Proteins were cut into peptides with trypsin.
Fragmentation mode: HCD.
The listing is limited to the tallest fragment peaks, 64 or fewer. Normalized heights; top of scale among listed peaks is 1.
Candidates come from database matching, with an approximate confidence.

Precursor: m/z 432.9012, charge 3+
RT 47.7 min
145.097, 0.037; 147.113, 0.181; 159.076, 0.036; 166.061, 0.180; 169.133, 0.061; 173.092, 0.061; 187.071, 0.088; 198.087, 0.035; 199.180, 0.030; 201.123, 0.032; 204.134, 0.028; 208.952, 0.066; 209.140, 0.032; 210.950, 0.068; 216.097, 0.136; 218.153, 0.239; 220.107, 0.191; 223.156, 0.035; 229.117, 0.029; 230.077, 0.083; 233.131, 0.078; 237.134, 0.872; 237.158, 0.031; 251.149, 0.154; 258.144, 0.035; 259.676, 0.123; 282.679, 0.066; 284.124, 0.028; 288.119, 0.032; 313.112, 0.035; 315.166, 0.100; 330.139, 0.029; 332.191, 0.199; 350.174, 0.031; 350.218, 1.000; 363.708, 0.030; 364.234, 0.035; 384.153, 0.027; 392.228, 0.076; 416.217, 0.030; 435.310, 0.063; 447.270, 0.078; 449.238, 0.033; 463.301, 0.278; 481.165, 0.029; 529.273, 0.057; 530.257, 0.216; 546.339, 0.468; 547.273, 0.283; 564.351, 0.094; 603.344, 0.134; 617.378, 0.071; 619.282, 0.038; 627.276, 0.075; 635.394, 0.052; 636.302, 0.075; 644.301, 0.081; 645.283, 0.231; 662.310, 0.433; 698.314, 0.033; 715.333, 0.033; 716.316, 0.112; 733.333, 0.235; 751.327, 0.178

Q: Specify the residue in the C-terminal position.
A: Residue: lysine (K).

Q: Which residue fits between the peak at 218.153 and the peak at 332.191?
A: Difference 114.038, in line with asparagine (N) (residue mass 114.043).

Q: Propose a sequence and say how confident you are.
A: VHLITADNTNAK - almost certain, 99%

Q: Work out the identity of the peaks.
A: 145.097 = int TA-CO, 147.113 = y1, 159.076 = int AD-CO, 173.092 = int TA, 187.071 = int AD, 198.087 = int NT-H2O, 201.123 = y2-NH3, 209.140 = a2, 216.097 = int NT, 218.153 = y2, 223.156 = int HL-CO, 230.077 = int DN, 237.134 = b2, 251.149 = int HL, 282.679 = b5(2+), 288.119 = int TAD, 315.166 = y3-NH3, 330.139 = int NTN, 332.191 = y3, 350.218 = b3, 364.234 = int HLI, 416.217 = y4-NH3, 435.310 = a4, 463.301 = b4, 529.273 = y5-H2O, 530.257 = y5-NH3, 546.339 = b5-H2O, 564.351 = b5, 617.378 = b6-H2O, 635.394 = b6, 644.301 = y6-H2O, 645.283 = y6-NH3, 662.310 = y6, 715.333 = y7-H2O, 716.316 = y7-NH3

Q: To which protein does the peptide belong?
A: Uncharacterized protein (B9G79_05575, A0A1Z3N6H8, Bdellovibrio bacteriovorus), residues 136 to 147.

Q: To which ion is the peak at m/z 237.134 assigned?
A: Assignment for m/z 237.134: b2, i.e. the first 2 residues (VH), charge 1+.

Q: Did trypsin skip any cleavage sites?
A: Missed cleavages: none.

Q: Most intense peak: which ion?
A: The ion b3 accounts for m/z 350.218: the first 3 residues (VHL), charge 1+.